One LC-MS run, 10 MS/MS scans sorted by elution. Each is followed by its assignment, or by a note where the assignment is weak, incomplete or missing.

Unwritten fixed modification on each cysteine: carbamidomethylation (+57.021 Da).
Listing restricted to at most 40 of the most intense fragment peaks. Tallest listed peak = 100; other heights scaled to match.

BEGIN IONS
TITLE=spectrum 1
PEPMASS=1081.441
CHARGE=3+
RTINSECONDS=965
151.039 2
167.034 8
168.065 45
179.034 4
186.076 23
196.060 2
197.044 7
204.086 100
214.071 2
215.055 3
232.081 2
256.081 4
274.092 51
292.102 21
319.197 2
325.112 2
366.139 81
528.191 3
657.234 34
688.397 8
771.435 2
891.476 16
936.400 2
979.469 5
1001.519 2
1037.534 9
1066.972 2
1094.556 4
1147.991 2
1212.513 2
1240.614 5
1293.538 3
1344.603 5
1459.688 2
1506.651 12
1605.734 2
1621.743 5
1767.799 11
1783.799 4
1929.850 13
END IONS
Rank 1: no peptide assigned
Measured neutral mass: 3241.301 Da

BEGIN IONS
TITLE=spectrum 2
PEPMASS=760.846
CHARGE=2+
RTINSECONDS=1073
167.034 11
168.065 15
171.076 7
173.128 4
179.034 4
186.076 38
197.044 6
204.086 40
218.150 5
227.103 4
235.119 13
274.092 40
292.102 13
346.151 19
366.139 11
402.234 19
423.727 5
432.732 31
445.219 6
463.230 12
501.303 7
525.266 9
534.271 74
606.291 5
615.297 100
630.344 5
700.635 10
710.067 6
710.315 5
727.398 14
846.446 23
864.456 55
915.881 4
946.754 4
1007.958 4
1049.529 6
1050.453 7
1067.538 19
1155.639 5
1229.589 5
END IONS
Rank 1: HPEVPS(+656.23)AK - 0.90
Backbone bonds with an ion: 5 of 7; Measured neutral mass: 1519.677 Da
Peaks accounted for: 218.150 is y2, 402.234 is y4, 501.303 is y5, 630.344 is y6, 727.398 is y7, 235.119 is b2, 463.230 is b4, 346.151 is b3-18, 445.219 is b4-18, 168.065 is HexNAc-2H2O, 186.076 is HexNAc-H2O, 204.086 is HexNAc, 274.092 is NeuAc-H2O, 292.102 is NeuAc, 366.139 is HexHexNAc, 432.732 is Y0^2, 534.271 is Y1^2, 864.456 is Y0, 1067.538 is Y1, 227.103 is int(PE)

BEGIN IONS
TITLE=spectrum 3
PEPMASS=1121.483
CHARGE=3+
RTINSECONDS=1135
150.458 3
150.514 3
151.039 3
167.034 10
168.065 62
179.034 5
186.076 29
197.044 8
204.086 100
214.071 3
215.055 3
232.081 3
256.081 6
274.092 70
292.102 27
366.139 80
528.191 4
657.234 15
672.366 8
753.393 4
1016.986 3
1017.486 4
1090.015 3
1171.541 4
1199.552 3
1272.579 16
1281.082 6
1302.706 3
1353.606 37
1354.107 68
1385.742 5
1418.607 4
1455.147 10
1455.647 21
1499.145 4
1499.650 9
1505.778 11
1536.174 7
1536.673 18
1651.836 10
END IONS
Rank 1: no reliable match
Measured neutral mass: 3361.427 Da

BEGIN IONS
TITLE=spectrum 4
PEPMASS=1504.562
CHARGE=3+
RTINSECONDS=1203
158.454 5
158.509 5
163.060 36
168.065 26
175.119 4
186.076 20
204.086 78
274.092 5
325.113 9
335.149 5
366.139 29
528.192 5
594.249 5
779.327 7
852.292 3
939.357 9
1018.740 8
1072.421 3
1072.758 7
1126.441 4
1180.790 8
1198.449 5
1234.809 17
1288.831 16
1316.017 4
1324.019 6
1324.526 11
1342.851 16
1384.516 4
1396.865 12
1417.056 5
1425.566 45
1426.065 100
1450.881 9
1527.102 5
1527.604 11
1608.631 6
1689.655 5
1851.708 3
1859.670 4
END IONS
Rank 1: KENSSEICSNNGECVCGQCVCR, glycosylated (about 1865 Da of glycan, composition uncertain) - 0.90
Measured neutral mass: 4510.664 Da
Peaks accounted for: 175.119 is y1, 335.149 is y2, 594.249 is y4, 779.327 is y6, 939.357 is y7, 1198.449 is y9, 1384.516 is y11, 1859.670 is y15, 168.065 is HexNAc-2H2O, 186.076 is HexNAc-H2O, 204.086 is HexNAc, 366.139 is HexHexNAc, 528.192 is Hex2HexNAc, 1072.421 is Y3^3, 1126.441 is Y4^3, 1324.019 is Y0^2, 1425.566 is Y1^2, 1527.102 is Y2^2, 1072.758 is Y3^3 13C, 1324.526 is Y0^2 13C, 1426.065 is Y1^2 13C, 1527.604 is Y2^2 13C

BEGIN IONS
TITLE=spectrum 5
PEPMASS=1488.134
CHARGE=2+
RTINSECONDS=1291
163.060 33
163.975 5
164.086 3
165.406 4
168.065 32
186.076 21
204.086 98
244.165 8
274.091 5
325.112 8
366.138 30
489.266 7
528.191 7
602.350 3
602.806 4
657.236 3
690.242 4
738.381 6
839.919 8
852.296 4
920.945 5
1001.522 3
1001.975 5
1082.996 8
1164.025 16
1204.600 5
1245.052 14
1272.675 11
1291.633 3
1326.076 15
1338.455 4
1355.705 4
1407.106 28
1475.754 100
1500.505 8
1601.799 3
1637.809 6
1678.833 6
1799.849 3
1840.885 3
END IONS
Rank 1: ALSPNSTISSAPK, glycosylated (about 1703 Da of glycan, composition uncertain) - 0.90
Measured neutral mass: 2974.253 Da
Peaks accounted for: 244.165 is y2, 489.266 is y5, 602.350 is y6, 1001.522 is y10, 168.065 is HexNAc-2H2O, 186.076 is HexNAc-H2O, 204.086 is HexNAc, 366.138 is HexHexNAc, 528.191 is Hex2HexNAc, 738.381 is Y1^2, 839.919 is Y2^2, 920.945 is Y3^2, 1001.975 is Y4^2, 1082.996 is Y5^2, 1272.675 is Y0, 1475.754 is Y1, 1678.833 is Y2, 1840.885 is Y3

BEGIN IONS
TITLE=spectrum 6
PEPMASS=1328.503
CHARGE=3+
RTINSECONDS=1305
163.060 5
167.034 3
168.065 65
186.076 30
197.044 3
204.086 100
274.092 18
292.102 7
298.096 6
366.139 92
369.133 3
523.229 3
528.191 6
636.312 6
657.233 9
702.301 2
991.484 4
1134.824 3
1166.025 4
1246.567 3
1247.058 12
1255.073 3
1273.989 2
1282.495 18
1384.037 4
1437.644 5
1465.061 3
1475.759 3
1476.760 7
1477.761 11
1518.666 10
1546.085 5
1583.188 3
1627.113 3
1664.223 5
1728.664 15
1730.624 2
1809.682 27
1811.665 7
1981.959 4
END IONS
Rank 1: CHAGYIGDNCNCSTDISTCR, glycosylated (about 1623 Da of glycan, composition uncertain) - 0.90
Measured neutral mass: 3982.487 Da
Peaks accounted for: 523.229 is y4, 636.312 is y5, 298.096 is b2, 369.133 is b3, 702.301 is b6, 168.065 is HexNAc-2H2O, 186.076 is HexNAc-H2O, 204.086 is HexNAc, 366.139 is HexHexNAc, 528.191 is Hex2HexNAc, 1282.495 is Y1^2, 1384.037 is Y2^2, 1465.061 is Y3^2, 1546.085 is Y4^2, 1627.113 is Y5^2

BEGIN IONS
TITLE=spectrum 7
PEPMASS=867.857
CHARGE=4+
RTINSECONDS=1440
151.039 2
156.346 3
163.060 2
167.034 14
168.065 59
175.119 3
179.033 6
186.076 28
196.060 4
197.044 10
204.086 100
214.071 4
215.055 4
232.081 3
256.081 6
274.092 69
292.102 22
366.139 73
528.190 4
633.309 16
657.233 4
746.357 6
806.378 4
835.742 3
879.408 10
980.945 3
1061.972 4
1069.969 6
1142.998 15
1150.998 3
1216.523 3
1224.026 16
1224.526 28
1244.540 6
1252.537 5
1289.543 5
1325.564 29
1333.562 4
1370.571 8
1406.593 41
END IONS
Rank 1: no confident match
Measured neutral mass: 3467.399 Da

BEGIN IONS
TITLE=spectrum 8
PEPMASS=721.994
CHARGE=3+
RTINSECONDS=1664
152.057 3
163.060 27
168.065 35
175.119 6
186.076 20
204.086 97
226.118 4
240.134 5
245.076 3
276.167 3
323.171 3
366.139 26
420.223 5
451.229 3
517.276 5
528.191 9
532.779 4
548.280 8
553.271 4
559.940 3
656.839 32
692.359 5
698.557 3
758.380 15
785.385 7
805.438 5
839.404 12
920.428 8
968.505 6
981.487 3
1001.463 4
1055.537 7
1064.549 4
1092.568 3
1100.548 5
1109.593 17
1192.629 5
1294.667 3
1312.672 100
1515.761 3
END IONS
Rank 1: GSLSYLN(+1054.37)VTR - 0.90
Backbone bonds with an ion: 2 of 9; Measured neutral mass: 2162.960 Da
Peaks accounted for: 175.119 is y1, 276.167 is y2, 240.134 is b3-18, 168.065 is HexNAc-2H2O, 186.076 is HexNAc-H2O, 204.086 is HexNAc, 366.139 is HexHexNAc, 528.191 is Hex2HexNAc, 559.940 is Y3^3, 656.839 is Y1^2, 758.380 is Y2^2, 839.404 is Y3^2, 920.428 is Y4^2, 1001.463 is Y5^2, 1109.593 is Y0, 1312.672 is Y1, 1515.761 is Y2

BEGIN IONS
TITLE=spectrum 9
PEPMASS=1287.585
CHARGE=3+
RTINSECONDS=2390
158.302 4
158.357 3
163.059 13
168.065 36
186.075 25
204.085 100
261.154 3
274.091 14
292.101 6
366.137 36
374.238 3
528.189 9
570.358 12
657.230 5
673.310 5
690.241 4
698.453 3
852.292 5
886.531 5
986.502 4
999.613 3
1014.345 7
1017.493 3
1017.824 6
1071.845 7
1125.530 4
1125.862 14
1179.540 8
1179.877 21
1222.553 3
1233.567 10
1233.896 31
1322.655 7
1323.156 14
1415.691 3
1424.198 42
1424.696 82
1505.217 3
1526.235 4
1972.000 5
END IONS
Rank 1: TSQENISFETMYDVLSTKPVLNK, glycosylated (about 1216 Da of glycan, composition uncertain) - 0.90
Measured neutral mass: 3859.733 Da
Peaks accounted for: 261.154 is y2, 374.238 is y3, 570.358 is y5, 698.453 is y6, 886.531 is y8, 999.613 is y9, 1972.000 is y17, 986.502 is y17^2, 673.310 is b6, 168.065 is HexNAc-2H2O, 186.075 is HexNAc-H2O, 204.085 is HexNAc, 366.137 is HexHexNAc, 528.189 is Hex2HexNAc, 1017.493 is Y2^3, 1125.530 is Y4^3, 1179.540 is Y5^3, 1322.655 is Y0^2, 1424.198 is Y1^2, 1017.824 is Y2^3 13C, 1125.862 is Y4^3 13C, 1179.877 is Y5^3 13C, 1323.156 is Y0^2 13C, 1424.696 is Y1^2 13C

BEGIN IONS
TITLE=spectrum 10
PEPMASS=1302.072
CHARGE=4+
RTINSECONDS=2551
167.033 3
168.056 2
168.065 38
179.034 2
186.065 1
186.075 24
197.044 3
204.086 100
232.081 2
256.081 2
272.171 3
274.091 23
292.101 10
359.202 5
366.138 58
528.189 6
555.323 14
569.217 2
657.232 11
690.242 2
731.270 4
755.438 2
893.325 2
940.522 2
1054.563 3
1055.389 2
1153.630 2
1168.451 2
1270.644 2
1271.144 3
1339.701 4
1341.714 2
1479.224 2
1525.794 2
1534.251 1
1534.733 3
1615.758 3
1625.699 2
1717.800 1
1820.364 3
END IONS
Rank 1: no reliable match
Measured neutral mass: 5204.259 Da

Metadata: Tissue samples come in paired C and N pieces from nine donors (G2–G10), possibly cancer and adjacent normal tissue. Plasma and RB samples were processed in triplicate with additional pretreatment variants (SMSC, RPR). Protease used: trypsin. Precursor fragmentation: HCD.